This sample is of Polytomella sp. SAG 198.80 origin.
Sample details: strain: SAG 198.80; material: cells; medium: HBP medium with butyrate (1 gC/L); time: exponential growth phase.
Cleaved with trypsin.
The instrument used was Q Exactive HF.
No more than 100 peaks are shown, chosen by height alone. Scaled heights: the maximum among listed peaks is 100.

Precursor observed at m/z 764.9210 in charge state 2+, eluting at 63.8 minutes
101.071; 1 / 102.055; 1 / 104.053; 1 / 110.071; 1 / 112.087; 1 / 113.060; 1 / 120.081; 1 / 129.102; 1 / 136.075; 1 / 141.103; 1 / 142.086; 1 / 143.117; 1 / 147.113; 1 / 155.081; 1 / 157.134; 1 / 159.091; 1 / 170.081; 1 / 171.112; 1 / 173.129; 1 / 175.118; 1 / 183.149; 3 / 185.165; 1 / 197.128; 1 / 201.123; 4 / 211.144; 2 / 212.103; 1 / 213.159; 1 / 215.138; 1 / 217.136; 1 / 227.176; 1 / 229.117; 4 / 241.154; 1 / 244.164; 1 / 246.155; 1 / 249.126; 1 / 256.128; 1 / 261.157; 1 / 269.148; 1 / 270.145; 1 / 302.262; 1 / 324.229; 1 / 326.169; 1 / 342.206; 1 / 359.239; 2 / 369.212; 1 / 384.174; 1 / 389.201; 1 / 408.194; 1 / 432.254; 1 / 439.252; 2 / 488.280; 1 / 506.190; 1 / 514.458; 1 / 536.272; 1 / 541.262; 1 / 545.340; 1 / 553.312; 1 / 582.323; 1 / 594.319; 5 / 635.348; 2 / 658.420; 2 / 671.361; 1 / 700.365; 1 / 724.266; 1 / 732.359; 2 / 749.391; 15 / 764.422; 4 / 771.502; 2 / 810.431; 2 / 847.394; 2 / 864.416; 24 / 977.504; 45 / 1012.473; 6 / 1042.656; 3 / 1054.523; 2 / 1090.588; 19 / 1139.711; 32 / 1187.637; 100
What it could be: {"DLIPLLDNFELAR": 0.99}
Elemental formula: C70H113N17O21
Share of listed intensity explained: 76%
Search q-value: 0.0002
Precursor neutral mass: 1527.827 Da
Order not fixed by the main ion series: D1-L2
Explained peaks:
102.055,imm E
112.087,imm R-NH3
120.081,imm F
175.118,y(1)+
183.149,internal-IP-CO
201.123,a(2)+
211.144,internal-IP
227.176,internal-LI
229.117,b(2)+
246.155,y(2)+
324.229,internal-LIP
342.206,b(3)+
359.239,y(3)+
439.252,b(4)+
488.280,y(4)+
506.190,internal-DNFE
594.319,y(10)++
635.348,y(5)+
700.365,internal-PLLDNF
732.359,y(6)-NH3+
749.391,y(6)+
847.394,y(7)-NH3+
864.416,y(7)+
977.504,y(8)+
1090.588,y(9)+
1187.637,y(10)+